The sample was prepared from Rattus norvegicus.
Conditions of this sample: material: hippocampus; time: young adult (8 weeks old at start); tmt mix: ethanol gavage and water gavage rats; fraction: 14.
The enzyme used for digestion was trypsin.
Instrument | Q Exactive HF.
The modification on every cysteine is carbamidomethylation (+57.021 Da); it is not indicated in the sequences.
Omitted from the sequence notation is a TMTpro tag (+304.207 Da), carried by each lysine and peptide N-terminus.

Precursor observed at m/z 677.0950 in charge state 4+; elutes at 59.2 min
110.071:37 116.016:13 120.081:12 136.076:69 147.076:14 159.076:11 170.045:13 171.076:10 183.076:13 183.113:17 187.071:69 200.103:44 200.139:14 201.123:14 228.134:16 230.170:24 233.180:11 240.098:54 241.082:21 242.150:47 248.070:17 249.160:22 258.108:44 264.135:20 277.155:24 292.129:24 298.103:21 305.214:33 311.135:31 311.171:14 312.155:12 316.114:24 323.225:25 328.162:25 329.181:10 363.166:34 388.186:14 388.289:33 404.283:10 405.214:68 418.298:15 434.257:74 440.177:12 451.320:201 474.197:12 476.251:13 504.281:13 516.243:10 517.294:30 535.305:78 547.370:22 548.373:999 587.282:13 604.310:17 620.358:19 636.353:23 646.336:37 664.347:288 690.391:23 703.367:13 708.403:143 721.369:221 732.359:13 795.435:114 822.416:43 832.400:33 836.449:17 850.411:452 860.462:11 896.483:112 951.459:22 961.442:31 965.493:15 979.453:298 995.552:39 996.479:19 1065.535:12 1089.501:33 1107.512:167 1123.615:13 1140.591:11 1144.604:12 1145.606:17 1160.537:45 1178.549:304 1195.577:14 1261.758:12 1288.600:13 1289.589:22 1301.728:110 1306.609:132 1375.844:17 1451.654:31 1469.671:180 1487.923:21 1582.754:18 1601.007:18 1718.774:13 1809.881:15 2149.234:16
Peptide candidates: {"ETEGEEQAQYLQVTSCPK": 0.99}
PTMs: only the fixed ones
Explained intensity: 87%
Bond coverage: 17 of 17
Explained peaks:
  136.08 Y immonium
  159.08 int(EG-CO)
  183.11 int(VT-H2O)
  187.07 int(EG)
  200.10 int(QA)
  200.14 int(QV-CO)
  201.12 int(VT)
  228.13 int(QV)
  240.10 int(EQ-H2O)
  242.15 int(LQ)
  248.07 int(SC)
  249.16 int(YL-CO)
  258.11 int(EQ)
  264.14 int(QY-CO)
  277.16 int(YL)
  292.13 int(QY)
  298.10 int(EGE-H2O)
  305.21 whole tag
  311.17 int(QVT-H2O)
  316.11 int(EGE)
  328.16 int(QAQ)
  329.18 int(QVT)
  363.17 int(AQY)
  405.21 int(QYL)
  434.26 b1
  451.32 y1
  476.25 int(AQYL)
  504.28 int(YLQV)
  517.29 b2-H2O
  535.31 b2
  548.37 y2
  636.35 a3
  646.34 b3-H2O
  664.35 b3
  690.39 y3-H2O
  708.40 y3
  721.37 b4
  795.44 y4
  822.42 a5
  832.40 b5-H2O
  850.41 b5
  896.48 y5
  951.46 a6
  961.44 b6-H2O
  979.45 b6
  995.55 y6
  1089.50 b7-H2O
  1107.51 b7
  1123.62 y7
  1160.54 b8-H2O
  1178.55 b8
  1288.60 b9-H2O
  1289.59 b9-NH3
  1306.61 b9
  1451.65 b10-H2O
  1469.67 b10
  1582.75 b11
  1809.88 b13